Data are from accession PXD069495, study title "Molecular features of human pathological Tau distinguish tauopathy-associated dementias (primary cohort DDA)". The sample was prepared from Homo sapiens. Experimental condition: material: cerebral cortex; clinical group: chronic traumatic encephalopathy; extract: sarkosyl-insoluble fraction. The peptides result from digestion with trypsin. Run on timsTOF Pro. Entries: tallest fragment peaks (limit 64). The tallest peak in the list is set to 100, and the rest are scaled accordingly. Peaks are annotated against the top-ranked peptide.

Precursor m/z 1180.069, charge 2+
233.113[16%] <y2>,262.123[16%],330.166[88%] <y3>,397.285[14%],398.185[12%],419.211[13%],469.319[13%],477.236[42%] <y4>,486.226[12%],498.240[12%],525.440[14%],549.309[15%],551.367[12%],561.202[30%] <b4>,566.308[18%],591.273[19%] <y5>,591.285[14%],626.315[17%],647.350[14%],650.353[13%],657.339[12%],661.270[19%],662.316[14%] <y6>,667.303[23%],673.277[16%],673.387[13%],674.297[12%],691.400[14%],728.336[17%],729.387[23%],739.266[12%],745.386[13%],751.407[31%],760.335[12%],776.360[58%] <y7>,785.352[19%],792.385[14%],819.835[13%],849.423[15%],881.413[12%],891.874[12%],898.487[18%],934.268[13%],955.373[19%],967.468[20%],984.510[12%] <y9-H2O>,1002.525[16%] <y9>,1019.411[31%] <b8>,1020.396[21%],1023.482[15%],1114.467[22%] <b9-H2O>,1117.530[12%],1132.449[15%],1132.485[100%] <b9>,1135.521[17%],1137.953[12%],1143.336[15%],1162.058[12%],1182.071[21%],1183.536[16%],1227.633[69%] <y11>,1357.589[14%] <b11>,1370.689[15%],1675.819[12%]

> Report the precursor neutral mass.
Taking the proton mass 1.00728 off the m/z and then multiplying by 2 gives 2358.123 Da.

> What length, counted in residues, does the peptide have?
It has 20 residues.

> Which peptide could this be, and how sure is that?
  M[Oxidation]YSYVTEELPQLINANFPVD 99%

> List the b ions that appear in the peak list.
b4, b8, b9 and b11.